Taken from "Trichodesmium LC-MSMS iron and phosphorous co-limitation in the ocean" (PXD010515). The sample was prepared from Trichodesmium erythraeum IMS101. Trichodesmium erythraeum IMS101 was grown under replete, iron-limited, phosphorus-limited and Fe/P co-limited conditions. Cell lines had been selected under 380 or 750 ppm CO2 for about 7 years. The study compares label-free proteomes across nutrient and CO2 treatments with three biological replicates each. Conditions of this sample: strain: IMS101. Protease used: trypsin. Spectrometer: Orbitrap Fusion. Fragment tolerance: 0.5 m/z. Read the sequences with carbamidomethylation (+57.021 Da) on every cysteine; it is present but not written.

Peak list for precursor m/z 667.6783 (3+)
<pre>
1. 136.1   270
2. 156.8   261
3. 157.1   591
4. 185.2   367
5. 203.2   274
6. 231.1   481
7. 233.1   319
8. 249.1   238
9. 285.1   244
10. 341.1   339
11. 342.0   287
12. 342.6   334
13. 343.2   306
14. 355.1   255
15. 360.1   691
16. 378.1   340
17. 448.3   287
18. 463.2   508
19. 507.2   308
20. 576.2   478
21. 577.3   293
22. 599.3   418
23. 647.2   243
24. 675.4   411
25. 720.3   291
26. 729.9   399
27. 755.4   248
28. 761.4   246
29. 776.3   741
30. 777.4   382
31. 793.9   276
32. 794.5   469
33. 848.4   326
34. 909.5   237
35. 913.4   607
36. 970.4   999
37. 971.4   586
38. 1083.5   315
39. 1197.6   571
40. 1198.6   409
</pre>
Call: AITEEFINLGHTVIGCAR, probability 0.99
Mods: only the fixed ones
Calculated mass: 2000.0149 Da
Error: -0.9 ppm
Intensity explained: 52%
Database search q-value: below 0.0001
Protein match: Short-chain dehydrogenase/reductase SDR (Tery_3992, Q10XK9)
Position in protein: 17-34
Species: Trichodesmium erythraeum
Peak identities:
* 157.1 = a2 or y1-18
* 185.2 = b2
* 463.2 = y4
* 576.2 = y5
* 599.3 = y11(2+)
* 647.2 = y12-17(2+) or y12-18(2+)
* 675.4 = y6
* 720.3 = y13-18(2+)
* 776.3 = y7
* 777.4 = y7 isotope
* 793.9 = y14(2+)
* 913.4 = y8
* 970.4 = y9
* 971.4 = y9 isotope
* 1083.5 = y10
* 1197.6 = y11
* 1198.6 = y11 isotope